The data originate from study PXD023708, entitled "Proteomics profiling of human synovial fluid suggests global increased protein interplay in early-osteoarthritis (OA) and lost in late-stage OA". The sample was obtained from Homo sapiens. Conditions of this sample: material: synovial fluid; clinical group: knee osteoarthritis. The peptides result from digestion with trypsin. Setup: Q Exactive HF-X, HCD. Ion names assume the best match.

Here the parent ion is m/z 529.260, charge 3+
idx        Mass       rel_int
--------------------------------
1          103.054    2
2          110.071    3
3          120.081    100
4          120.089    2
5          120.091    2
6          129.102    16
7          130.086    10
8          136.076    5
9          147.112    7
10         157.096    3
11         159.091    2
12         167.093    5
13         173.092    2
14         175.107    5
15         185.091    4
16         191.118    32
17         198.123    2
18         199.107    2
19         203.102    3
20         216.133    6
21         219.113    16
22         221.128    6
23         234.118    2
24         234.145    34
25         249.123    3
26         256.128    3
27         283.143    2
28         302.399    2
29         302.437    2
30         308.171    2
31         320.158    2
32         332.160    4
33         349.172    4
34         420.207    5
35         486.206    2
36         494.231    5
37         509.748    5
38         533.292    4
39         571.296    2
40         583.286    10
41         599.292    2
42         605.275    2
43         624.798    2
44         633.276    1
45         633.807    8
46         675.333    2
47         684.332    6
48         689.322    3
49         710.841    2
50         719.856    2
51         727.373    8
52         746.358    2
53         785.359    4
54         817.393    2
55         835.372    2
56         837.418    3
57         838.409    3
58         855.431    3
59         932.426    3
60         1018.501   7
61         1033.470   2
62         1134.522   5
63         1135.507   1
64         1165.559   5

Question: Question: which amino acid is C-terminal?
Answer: K, lysine.

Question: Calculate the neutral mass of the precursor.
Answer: 1584.758 Da, i.e. (m/z − 1.00728) × 3.

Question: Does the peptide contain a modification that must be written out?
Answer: Yes, the peptide is modified: carbamidomethylation on H8.

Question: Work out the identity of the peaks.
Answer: 147.112 -> y1, 234.145 -> y2, 349.172 -> y3, 420.207 -> y4, 533.292 -> y5, 727.373 -> y6, 855.431 -> y7, 1018.501 -> y8, 509.748 -> y8++, 1165.559 -> y9, 583.286 -> y9++, 633.807 -> y10++, 684.332 -> y11++, 719.856 -> y12++, 219.113 -> b2, 320.158 -> b3, 129.102 -> y1-H2O, 130.086 -> y1-NH3, 216.133 -> y2-H2O, 837.418 -> y7-H2O, 838.409 -> y7-NH3, 624.798 -> y10-H2O++, 675.333 -> y11-H2O++, 710.841 -> y12-H2O++, 191.118 -> a2, 173.092 -> internal AT, 175.107 -> internal TT-CO, 185.091 -> internal TT-H2O, 203.102 -> internal TT, 221.128 -> internal TF-CO, 249.123 -> internal TF, 308.171 -> internal H[Carbamidomethyl]L, 486.206 -> internal YQH[Carbamidomethyl], 599.292 -> internal YQH[Carbamidomethyl]L, 633.276 -> internal FYQH[Carbamidomethyl], 110.071 -> Imm-H, 120.081 -> Imm-F, 136.076 -> Imm-Y

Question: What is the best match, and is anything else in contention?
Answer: FATTFYQH[Carbamidomethyl]LADSK
Confidence: 90%
Other possibilities: none